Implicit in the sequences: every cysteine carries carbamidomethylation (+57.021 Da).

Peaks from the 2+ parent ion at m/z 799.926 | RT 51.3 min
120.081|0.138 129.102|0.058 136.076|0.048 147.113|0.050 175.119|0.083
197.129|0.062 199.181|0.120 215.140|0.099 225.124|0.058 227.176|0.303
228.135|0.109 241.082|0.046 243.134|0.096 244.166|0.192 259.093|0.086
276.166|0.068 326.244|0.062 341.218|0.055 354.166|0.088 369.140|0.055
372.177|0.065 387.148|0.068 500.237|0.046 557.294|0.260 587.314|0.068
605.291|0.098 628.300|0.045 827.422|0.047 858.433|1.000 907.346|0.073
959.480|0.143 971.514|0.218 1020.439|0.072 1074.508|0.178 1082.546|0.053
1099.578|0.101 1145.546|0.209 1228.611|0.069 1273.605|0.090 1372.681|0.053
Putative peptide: ILVQADTPSSPSIDR
Confidence: 0.99
PTMs: none | Share of listed intensity explained: 52% | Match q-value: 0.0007 | Protein's organism: Mus musculus | Observed mass: 1597.837 Da | Termini: one end was not made by the enzyme
Fragment assignments:
120.081|0.138 [?] 129.102|0.058 [?] 136.076|0.048 [?] 147.113|0.050 [?] 175.119|0.083 [y1]
197.129|0.062 [?] 199.181|0.120 [a2] 215.140|0.099 [?] 225.124|0.058 [?] 227.176|0.303 [b2]
228.135|0.109 [VQ internal] 241.082|0.046 [?] 243.134|0.096 [?] 244.166|0.192 [?] 259.093|0.086 [?]
276.166|0.068 [?] 326.244|0.062 [b3] 341.218|0.055 [LVQ internal] 354.166|0.088 [?] 369.140|0.055 [?]
372.177|0.065 [?] 387.148|0.068 [?] 500.237|0.046 [?] 557.294|0.260 [?] 587.314|0.068 [y5]
605.291|0.098 [?] 628.300|0.045 [y12-18^2] 827.422|0.047 [?] 858.433|1.000 [y8] 907.346|0.073 [?]
959.480|0.143 [y9] 971.514|0.218 [?] 1020.439|0.072 [?] 1074.508|0.178 [y10] 1082.546|0.053 [?]
1099.578|0.101 [?] 1145.546|0.209 [y11] 1228.611|0.069 [?] 1273.605|0.090 [y12] 1372.681|0.053 [y13]

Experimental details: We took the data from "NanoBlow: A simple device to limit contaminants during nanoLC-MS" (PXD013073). This one is from Mus musculus. Sample conditions: material: brain tryptic digest; dose: 100 ng peptide injected. Protein cleavage by trypsin. The mass spectrometer used was Q Exactive, with HCD as the fragmentation method.